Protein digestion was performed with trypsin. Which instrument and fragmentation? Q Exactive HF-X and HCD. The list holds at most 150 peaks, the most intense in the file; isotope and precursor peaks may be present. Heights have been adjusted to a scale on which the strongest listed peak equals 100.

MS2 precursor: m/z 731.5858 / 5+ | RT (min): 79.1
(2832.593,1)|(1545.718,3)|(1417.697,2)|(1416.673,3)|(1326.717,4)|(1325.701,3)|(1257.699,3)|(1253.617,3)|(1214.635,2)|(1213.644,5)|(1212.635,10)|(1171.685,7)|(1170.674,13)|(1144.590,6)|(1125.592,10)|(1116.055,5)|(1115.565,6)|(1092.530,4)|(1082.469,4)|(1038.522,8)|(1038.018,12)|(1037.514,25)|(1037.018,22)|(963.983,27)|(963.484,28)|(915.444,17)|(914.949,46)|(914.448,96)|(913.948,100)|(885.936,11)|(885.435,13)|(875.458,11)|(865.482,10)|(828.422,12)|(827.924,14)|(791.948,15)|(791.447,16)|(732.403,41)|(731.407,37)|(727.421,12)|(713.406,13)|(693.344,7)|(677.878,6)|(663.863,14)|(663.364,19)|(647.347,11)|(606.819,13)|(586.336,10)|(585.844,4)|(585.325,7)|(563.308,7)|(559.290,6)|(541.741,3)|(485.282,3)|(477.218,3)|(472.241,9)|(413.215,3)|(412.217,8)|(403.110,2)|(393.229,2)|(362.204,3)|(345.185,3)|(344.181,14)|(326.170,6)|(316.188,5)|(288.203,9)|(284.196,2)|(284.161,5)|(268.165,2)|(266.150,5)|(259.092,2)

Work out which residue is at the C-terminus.
Lysine, K.

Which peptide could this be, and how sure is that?
(+42.01)-STLQLKETKVPSVQFVGDDDVLSHILDREGGTK
Estimated confidence: confident

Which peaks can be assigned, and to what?
913.95 y17²⁺, 914.45 y17²⁺ isotope, 914.95 y17²⁺ 2nd isotope, 963.48 y18²⁺, 963.98 y18²⁺ isotope, 1037.51 y19²⁺ isotope, 1037.02 y19²⁺, 663.36 y12²⁺, 915.44 y17²⁺ 3rd isotope, 791.45 b14²⁺, 791.95 b14²⁺ isotope, 663.86 y12²⁺ isotope, 344.18 b3, 827.92 y15²⁺, 606.82 y11²⁺, 1170.67 b10, 885.44 y16²⁺, 727.42 b13²⁺, 1038.02 y19²⁺ 2nd isotope, 828.42 y15²⁺ isotope, 875.46 y8, 647.35 y6, 885.94 y16²⁺ isotope, 1125.59 y10, 1212.64 y11, 472.24 b4, 1038.52 y19²⁺ 3rd isotope, 412.22 int(PSVQ), 1171.69 b10 isotope, 585.33 b5, 563.31 y10²⁺, 677.88 b12²⁺, 559.29 int(PSVQF), 326.17 b3-H2O, 1115.57 b20²⁺, 1213.64 y11 isotope, 284.16 int(VPS), 266.15 int(VPS-H2O), 316.19 a3, 1092.53 y20-NH3²⁺, 585.84 b10²⁺, 345.19 b3 isotope, 362.20 y4, 485.28 b13³⁺, 403.11 int(GDDD)

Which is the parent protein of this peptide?
Origin recognition complex subunit 2 (Orc2, Q60862), residues 2 to 34.

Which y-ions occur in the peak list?
y4, y6, y8, y10, y11, y12, y15, y16, y17, y18 and y19.

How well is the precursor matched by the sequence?
Calculated m/z: 731.5862; error: -0.6 ppm.